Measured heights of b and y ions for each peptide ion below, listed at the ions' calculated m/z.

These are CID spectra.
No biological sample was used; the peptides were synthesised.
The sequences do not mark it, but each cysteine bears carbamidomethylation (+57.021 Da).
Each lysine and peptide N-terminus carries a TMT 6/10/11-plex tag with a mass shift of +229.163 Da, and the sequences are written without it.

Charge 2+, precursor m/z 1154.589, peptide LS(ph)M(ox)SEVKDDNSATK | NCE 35
343.254 5 b1
376.276 16 y1
477.323 11 y2
510.253 5 b2
548.361 6 y3
635.393 8 y4
657.288 3 b3
665.348 2 b7^2+
718.411 4 y9^2+
722.862 1 b8^2+
744.320 1 b4
749.435 100 y5
782.933 3 y10^2+
826.449 2 y11^2+
837.397 3 b10^2+
864.462 79 y6
873.363 6 b5
880.913 1 b11^2+
899.966 6 y12^2+
916.431 4 b12^2+
966.955 10 b13^2+
972.431 8 b6
979.489 20 y7
983.466 15 y13^2+
1329.689 6 b7
1336.747 12 y8
1435.816 10 y9
1444.716 29 b8
1559.743 21 b9
1564.858 3 y10
1651.890 5 y11
1673.786 3 b10
1798.926 4 y12

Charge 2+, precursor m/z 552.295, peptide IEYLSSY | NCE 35
182.081 36 y1
269.113 48 y2
343.254 26 b1
356.145 32 y3
469.229 13 y4
472.297 18 b2
632.293 11 y5
635.360 19 b3
748.444 100 b4
761.335 47 y6
835.476 86 b5
922.508 88 b6

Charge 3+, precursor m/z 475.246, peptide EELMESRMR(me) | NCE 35
189.135 9 y1
282.158 100 y4^2+
320.175 10 y2
346.679 3 y5^2+
359.213 5 b1
412.199 5 y6^2+
468.741 43 y7^2+
488.255 23 b2
533.263 5 y8^2+
552.781 16 b7^2+
563.308 5 y4
601.339 24 b3
618.302 12 b8^2+
692.351 2 y5
732.380 10 b4
861.423 29 b5